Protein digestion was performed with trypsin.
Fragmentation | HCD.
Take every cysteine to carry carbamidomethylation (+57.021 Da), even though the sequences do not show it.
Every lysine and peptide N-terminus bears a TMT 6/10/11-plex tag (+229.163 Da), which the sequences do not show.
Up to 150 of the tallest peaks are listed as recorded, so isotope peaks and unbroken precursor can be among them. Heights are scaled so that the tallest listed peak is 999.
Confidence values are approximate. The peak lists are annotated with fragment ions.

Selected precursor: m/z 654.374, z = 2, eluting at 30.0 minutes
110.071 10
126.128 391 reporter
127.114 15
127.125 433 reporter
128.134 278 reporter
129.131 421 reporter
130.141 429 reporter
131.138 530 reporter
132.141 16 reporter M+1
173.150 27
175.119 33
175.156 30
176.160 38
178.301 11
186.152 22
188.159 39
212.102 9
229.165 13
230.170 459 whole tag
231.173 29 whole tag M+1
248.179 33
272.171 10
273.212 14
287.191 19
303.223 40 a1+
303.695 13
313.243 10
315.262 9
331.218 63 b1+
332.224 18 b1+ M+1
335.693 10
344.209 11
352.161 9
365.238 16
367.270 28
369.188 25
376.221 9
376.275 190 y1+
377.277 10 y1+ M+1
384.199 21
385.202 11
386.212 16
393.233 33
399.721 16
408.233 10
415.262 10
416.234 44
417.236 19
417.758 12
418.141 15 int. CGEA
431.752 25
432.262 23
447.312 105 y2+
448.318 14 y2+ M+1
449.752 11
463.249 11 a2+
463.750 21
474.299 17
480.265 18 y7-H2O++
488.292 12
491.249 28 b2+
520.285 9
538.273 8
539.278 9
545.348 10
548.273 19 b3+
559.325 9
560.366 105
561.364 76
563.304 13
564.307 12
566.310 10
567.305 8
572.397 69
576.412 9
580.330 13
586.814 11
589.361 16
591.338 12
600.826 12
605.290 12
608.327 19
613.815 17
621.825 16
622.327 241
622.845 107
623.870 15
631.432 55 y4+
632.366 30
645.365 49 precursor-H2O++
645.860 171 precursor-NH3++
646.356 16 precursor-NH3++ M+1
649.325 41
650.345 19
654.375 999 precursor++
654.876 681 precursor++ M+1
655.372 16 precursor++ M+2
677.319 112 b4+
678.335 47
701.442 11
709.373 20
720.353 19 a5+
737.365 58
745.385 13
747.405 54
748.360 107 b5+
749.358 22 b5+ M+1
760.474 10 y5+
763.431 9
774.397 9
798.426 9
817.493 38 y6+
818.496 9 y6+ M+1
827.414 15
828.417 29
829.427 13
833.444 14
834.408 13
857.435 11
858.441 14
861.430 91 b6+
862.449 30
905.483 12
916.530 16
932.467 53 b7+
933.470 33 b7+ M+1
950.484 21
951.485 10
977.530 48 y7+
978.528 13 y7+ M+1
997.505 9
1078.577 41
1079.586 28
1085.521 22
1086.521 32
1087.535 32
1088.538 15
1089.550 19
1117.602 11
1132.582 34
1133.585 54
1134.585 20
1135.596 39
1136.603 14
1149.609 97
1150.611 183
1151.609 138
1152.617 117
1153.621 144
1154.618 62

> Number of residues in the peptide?
The peptide is 8 residues long.

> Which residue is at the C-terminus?
The residue is lysine (K).

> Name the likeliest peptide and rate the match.
TCGEAIAK, 99%

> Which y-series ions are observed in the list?
y1, y2, y4, y5, y6 and y7.

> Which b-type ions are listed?
b1, b2, b3, b4, b5, b6 and b7.

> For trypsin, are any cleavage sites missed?
No missed cleavages.